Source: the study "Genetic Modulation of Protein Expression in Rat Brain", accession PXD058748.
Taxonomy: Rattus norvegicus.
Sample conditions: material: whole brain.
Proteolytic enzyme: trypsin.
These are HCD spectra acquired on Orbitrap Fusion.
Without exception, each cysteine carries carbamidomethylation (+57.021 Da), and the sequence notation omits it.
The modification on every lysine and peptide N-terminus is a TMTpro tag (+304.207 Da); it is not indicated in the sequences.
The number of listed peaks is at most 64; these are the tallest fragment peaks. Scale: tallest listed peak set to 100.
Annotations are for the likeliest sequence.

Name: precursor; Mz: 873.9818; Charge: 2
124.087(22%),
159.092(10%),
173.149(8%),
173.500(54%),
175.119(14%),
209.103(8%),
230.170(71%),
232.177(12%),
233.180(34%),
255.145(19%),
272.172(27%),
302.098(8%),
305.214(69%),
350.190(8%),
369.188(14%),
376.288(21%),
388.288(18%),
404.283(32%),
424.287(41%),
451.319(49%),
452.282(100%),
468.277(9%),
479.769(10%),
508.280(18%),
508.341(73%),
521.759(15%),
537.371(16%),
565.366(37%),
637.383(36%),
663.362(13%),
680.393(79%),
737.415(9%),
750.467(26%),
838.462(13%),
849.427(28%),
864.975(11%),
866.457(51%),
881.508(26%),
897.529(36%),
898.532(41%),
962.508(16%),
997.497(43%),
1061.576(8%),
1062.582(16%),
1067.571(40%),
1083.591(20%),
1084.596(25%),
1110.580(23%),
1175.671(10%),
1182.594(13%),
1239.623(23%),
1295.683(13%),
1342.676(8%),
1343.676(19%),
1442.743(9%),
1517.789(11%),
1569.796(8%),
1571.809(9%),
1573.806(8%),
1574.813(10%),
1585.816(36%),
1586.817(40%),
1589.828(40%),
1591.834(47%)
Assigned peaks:
ion	m/z
y1	451.319
y2	508.341
y3	637.383
y4	750.467
y5	881.508
y7	1067.571
y8	1182.594
y9	1295.683
b1	452.282
b2	565.366
b3	680.393
b4	737.415
b5	866.457
b6	997.497
b7	1110.580
b8	1239.623
a1	424.287
a2	537.371
a5	838.462
precursor-18^2	864.975
internal DGE	302.098
whole tag	305.214
Call: FIDGEMLEGK
Estimated confidence: 99%
Modified residues: only the fixed ones
Intensity explained: 47%
Backbone bonds with an ion: 9 of 9
Observed mass: 1745.949 Da
Stretches of unproven order: none